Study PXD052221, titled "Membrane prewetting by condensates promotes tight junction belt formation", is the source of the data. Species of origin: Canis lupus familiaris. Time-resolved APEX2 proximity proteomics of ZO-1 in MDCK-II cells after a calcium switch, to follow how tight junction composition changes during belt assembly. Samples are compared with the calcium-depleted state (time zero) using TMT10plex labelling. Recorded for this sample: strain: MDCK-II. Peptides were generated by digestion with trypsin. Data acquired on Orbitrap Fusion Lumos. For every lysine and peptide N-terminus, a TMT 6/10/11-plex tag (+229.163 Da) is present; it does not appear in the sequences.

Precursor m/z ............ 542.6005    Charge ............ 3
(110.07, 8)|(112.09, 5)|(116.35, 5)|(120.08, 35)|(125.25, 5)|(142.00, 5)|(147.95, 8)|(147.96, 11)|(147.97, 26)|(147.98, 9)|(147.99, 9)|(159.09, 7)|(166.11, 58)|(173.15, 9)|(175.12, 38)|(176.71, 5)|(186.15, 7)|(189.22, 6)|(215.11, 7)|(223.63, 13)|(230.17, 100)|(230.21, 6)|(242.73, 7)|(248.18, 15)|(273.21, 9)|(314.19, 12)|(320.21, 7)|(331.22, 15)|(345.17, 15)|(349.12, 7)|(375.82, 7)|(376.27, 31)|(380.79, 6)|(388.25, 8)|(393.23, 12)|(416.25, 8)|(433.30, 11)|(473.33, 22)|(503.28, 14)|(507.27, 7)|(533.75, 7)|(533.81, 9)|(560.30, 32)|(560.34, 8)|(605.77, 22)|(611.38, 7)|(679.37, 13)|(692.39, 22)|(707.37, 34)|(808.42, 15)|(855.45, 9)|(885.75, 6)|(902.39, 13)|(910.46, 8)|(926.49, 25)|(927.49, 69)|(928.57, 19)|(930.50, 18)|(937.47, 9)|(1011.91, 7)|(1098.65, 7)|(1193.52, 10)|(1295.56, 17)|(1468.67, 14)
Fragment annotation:
  175.12 y1
  331.22 y2
  166.11 y2²⁺
  223.63 y3²⁺
  345.17 y5²⁺
  533.75 y8²⁺
  605.77 y10²⁺
  416.25 b1
  503.28 b2
  560.30 b3
  707.37 b4
  808.42 b5
  937.47 b6
  1295.56 b9
  314.19 y2-NH3
  215.11 y3-NH3²⁺
  902.39 y7-NH3
  1193.52 y10-NH3
  388.25 a1
  679.37 a4
  112.09 imm R-NH3
  120.08 imm F
  159.09 imm W
  230.17 tag ion
Best match: WSGFTEQDDRR - 0.99
Mods: only the fixed ones
Molecular formula: C67[13C]4H105N20[15N]O23
Theoretical neutral mass: 1624.7797 Da
Mass error: -0.0 ppm
Explained intensity: 51%
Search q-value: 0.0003
Taxon: Canis lupus